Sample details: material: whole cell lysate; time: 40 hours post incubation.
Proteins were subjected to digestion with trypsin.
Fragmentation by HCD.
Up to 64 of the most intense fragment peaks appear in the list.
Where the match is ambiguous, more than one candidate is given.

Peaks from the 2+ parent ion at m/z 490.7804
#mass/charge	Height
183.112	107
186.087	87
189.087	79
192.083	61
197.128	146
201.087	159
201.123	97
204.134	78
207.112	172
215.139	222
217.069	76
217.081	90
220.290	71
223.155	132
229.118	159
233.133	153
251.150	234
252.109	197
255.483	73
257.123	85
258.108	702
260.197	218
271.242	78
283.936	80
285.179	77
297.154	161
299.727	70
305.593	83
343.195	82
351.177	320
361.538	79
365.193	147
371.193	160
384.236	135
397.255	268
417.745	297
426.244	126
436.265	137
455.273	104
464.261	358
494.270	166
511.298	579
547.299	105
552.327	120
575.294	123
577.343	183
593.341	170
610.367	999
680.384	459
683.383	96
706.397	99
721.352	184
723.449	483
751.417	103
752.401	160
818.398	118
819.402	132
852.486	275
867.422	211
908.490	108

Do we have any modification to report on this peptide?
None.

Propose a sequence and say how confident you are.
GAEIVNHLK (confidence 99%)

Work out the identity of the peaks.
610.367 = y5 | 258.108 = b3 | 511.298 = y4 | 723.449 = y6 | 464.261 = IVNH internal | 351.177 = VNH internal | 417.745 = y7-H2O++ | 852.486 = y7 | 397.255 = y3 | 251.150 = HL internal | 260.197 = y2 | 252.109 = NH internal | 593.341 = y5-NH3 | 494.270 = y4-NH3 | 371.193 = b4 | 201.087 = AE internal | 365.193 = NHL internal | 223.155 = HL-CO internal | 343.195 = a4

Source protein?
Malate dehydrogenase (mdh, P80039), residues 212 to 220.